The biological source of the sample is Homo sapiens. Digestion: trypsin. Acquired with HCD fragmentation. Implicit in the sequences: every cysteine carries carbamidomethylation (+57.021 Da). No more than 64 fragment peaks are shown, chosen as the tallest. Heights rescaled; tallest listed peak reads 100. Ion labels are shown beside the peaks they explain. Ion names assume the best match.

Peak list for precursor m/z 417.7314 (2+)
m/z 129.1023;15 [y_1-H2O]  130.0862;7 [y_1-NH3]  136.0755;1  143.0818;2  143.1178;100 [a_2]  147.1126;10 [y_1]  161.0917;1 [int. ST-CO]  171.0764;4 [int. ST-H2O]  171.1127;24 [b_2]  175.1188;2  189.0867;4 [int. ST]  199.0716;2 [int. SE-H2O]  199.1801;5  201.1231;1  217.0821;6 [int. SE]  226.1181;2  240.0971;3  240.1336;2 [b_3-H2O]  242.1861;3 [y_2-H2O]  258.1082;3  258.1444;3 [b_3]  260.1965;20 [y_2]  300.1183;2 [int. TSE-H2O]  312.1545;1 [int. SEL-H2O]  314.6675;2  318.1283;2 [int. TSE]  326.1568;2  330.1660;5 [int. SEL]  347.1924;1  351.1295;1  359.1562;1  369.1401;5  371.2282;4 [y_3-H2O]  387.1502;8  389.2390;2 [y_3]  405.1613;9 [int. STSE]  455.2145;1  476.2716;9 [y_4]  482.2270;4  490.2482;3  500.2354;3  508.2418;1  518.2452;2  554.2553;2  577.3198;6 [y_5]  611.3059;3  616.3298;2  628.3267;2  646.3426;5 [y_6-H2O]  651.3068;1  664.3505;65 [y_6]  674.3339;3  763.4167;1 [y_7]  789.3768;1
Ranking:
#1 AVSTSELK [very high, 99%]
Molecular formula: C35H63N9O14; Calculated mass: 833.4494 Da; Mass error: -1.4 ppm; Protein match: Coiled-coil domain-containing protein 68 (CCDC68, Q9H2F9); Protein's organism: Homo sapiens; Observed mass: 833.448 Da; Order taken from the database: none